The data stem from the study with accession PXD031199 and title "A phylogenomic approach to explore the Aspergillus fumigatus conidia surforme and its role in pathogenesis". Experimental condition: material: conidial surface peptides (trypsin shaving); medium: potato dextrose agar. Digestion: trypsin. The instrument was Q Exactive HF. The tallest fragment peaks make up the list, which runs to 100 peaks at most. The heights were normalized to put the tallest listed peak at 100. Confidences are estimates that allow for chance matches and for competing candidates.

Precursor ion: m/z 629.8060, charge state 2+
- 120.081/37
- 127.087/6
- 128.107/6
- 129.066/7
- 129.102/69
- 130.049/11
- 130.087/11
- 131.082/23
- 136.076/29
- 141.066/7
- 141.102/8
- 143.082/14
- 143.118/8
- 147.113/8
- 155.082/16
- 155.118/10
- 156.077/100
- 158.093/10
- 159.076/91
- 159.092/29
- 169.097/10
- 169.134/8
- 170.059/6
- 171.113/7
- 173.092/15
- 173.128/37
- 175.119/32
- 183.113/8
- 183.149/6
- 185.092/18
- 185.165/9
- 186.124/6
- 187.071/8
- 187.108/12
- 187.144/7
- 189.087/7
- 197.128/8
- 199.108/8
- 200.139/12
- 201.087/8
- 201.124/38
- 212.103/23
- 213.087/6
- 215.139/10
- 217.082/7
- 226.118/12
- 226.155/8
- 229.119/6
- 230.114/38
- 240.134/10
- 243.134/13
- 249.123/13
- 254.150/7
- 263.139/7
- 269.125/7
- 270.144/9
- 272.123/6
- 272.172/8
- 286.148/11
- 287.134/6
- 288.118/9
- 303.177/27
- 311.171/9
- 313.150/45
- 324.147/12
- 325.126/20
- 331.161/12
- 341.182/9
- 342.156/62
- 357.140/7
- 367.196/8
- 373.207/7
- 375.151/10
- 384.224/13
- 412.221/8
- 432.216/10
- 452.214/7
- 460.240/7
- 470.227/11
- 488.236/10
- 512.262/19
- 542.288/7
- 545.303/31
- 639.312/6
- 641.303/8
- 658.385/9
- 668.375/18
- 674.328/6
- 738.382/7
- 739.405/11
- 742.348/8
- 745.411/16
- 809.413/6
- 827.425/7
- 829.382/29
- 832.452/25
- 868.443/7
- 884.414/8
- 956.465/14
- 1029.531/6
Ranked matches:
  TGATVSTEGLWH (firm, 99%)
Modified residues: none; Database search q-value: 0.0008; Neutral mass: 1257.597 Da; Termini: one end was not made by the enzyme
Peaks accounted for:
- y1, 156.077
- y2, 342.156
- y4, 512.262
- y5, 641.303
- y6, 742.348
- y7, 829.382
- b2, 159.076
- b3, 230.114
- b4, 331.161
- y2-H2O, 324.147
- b2-H2O, 141.066
- b3-H2O, 212.103
- b4-H2O, 313.150
- b5-H2O, 412.221
- a2, 131.082
- internal-TEG, 288.118
- internal-STEG, 375.151
- W immonium, 159.092